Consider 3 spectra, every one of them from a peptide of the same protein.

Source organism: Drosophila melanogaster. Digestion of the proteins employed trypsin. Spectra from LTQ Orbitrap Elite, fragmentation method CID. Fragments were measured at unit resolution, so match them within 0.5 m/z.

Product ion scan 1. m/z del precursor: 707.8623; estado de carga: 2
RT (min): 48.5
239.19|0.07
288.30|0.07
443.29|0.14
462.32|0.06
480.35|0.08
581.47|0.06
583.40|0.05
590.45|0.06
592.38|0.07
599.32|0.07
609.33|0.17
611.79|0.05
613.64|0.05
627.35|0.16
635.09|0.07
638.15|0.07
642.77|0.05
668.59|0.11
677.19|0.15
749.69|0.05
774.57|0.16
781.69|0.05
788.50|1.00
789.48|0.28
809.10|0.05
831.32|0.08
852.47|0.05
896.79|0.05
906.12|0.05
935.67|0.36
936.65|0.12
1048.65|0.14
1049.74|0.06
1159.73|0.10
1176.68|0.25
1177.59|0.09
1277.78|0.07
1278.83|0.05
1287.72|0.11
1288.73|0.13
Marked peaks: y5 at 443.29, y6 +F at 590.45, y8 +PT at 788.50, y9 +F at 935.67, y10 +L at 1048.65, y11 +Q at 1176.68, y12 +T at 1277.78, b2 +HT at 239.19, b4 +QL at 480.35, b5 +F at 627.35, b11++ at 592.38, y11-NH3 at 1159.73, b4-H2O at 462.32, b5-H2O at 609.33, a5 at 599.32, y8 13C at 789.48, y9 13C at 936.65, y10 13C at 1049.74, y11 13C at 1177.59, y12 13C at 1278.83
Candidates:
1) HTQLFPTFGPGGR (secure)

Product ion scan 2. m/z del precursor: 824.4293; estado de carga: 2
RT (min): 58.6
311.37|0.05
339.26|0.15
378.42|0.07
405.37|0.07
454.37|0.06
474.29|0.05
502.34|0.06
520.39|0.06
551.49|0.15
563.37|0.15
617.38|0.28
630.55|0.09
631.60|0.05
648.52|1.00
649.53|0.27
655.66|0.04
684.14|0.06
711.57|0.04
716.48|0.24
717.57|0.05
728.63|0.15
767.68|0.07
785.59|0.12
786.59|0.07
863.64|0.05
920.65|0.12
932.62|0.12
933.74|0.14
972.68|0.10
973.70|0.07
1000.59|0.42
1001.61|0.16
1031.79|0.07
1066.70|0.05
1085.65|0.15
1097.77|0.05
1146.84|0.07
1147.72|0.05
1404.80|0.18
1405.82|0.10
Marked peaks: y4 at 454.37, y5 +P at 551.49, y6 +P at 648.52, y7 +H at 785.59, y8 +F at 932.62, y9 +V at 1031.79, y10 +D at 1146.84, y11++ +Y at 655.66, b3 +[Gln->pyro-Glu]-QQV at 339.26, b4 +Y at 502.34, b5 +D at 617.38, b6 +V at 716.48, b7 +F at 863.64, b8 +H at 1000.59, b9 +P at 1097.77, b12 +PPL at 1404.80, y6-H2O at 630.55, a3 at 311.37, a4 at 474.29, y6 13C at 649.53, b6 13C at 717.57, y7 13C at 786.59, b8 13C at 1001.61, y10 13C at 1147.72, b12 13C at 1405.82
Candidates:
1) [Gln->pyro-Glu]-QQVYDVFHPPPLPK (secure)

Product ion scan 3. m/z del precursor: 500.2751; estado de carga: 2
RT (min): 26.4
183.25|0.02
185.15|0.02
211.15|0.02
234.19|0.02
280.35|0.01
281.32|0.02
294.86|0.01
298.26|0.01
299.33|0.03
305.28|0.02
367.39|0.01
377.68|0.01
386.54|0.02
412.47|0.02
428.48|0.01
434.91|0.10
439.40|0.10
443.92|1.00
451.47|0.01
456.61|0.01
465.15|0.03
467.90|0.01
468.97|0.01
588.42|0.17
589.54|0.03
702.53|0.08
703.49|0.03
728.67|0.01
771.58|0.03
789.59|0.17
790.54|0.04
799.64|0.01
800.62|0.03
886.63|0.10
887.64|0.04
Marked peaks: y6 at 588.42, y7 +N at 702.53, y8 +S at 789.59, y9 +P at 886.63, y9++ at 443.92, b2 +IP at 211.15, b4 +SN at 412.47, y8-H2O at 771.58, y9-H2O++ at 434.91, b3-NH3 at 281.32, a2 at 183.25, y6 13C at 589.54, y7 13C at 703.49, y8 13C at 790.54, y9 13C at 887.64
Candidates:
1) IPSNPSVASK (secure)

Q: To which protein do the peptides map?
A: Discs large 5, isoform A (Dlg5, Q9VKG8).